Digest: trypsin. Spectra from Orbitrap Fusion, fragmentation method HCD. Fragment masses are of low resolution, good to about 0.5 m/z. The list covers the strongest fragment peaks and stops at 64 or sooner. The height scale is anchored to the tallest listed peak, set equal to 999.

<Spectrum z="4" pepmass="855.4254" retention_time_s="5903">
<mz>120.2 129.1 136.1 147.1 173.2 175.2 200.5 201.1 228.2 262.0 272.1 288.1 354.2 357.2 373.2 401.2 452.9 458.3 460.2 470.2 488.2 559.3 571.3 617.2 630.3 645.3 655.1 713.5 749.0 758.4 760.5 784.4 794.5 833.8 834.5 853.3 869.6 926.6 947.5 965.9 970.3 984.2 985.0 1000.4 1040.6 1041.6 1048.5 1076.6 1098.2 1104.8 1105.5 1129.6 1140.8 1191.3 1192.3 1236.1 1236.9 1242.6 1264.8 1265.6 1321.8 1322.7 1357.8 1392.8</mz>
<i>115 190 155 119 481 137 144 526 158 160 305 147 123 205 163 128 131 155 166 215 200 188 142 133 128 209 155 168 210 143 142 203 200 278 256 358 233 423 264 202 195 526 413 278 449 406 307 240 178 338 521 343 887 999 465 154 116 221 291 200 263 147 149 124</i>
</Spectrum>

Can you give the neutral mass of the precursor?
It is 3417.672 Da, since (m/z − 1.00728) × 4 gives that value.

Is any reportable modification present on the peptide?
Negative.

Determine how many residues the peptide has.
Peptide length = 32 residues.

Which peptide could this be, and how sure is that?
SLAESFAANFTAELDNAGLAHGTVQWFAAPRR
P(correct): 0.99
Could also be: none

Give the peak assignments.
120.2 is imm F | 173.2 is a2 | 175.2 is y1 | 201.1 is b2 | 272.1 is b3 | 373.2 is a4 | 401.2 is b4 | 460.2 is a5 | 470.2 is b5-H2O | 488.2 is b5 | 617.2 is b6-H2O | 713.5 is y12++ | 749.0 is y13++ | 794.5 is y22+++ | 869.6 is y16++ | 926.6 is y17++ | 984.2 is y18++ | 1040.6 is y19++ | 1105.5 is y20++ | 1140.8 is y21++ | 1191.3 is y22++ | 1264.8 is y23++ | 1321.8 is y24++ | 1392.8 is y26++

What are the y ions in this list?
y1, y12, y13, y16, y17, y18, y19, y20, y21, y22, y23, y24 and y26.

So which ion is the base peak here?
The annotation at m/z 1191.3 is y22++, which stands for the last 22 residues (TAELDNAGLAHGTVQWFAAPRR), charge 2+.

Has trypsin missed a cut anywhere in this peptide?
1: after R31.

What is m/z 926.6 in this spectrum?
The signal at m/z 926.6 is annotated y17++: the last 17 residues (NAGLAHGTVQWFAAPRR), charge 2+.